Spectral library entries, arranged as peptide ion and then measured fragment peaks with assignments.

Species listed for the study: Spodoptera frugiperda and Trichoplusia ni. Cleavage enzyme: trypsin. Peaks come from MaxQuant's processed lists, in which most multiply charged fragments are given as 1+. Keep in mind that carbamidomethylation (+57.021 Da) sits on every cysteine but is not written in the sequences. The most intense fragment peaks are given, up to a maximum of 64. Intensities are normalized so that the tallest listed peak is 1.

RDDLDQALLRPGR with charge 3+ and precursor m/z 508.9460
112.0872,0.04 "imm R-NH3"
115.0869,0.03
116.0167,0.03
120.0810,0.02
129.1024,0.09
133.0431,0.16
133.0596,0.03
146.0600,0.03
155.0814,0.04
157.1082,0.03 "y1-H2O"
158.0924,0.04 "y1-NH3"
174.0550,0.17
175.1190,0.20 "y1"
178.0644,0.02
184.0717,0.04
230.0592,0.12
258.0542,0.08
269.1606,0.02
272.1352,0.03 "b2"
275.0806,0.08
312.1659,0.07 "y3-NH3"
315.0754,0.06
329.1931,0.18 "y3"
332.1021,0.12
345.2242,0.15
368.1388,0.07
369.1247,0.08
369.2234,0.03
386.1491,0.10
387.1617,0.12 "b3"
430.2405,0.05
468.2686,0.05 "y4-NH3"
470.2745,0.03
474.2671,0.13
538.3453,0.03
581.3514,0.11 "y5-NH3"
586.3304,0.05
587.3506,0.35
598.2455,0.04 "b5-NH3"
615.2729,0.25 "b5"
632.2974,0.03
683.3832,0.24
686.4203,0.07
694.4360,0.07 "y6-NH3"
743.3278,0.07 "b6"
743.4406,0.24
765.4731,0.03 "y7-NH3"
786.3742,0.03 "a7"
814.3678,0.09 "b7"
822.4421,0.03
840.4582,0.03
857.4838,0.07
868.4521,0.03
893.5342,0.07 "y8-NH3"
910.5609,0.27 "y8"
999.4887,0.08
1025.5854,0.03 "y9"
1138.6676,0.15 "y10"
1253.6932,0.06 "y11"
1351.6978,0.03 "y12-NH3"
1368.7236,0.11 "y12"
1465.7751,0.04
1507.7985,0.24
1524.8242,1.00 "precursor"
Estimated probability: 99%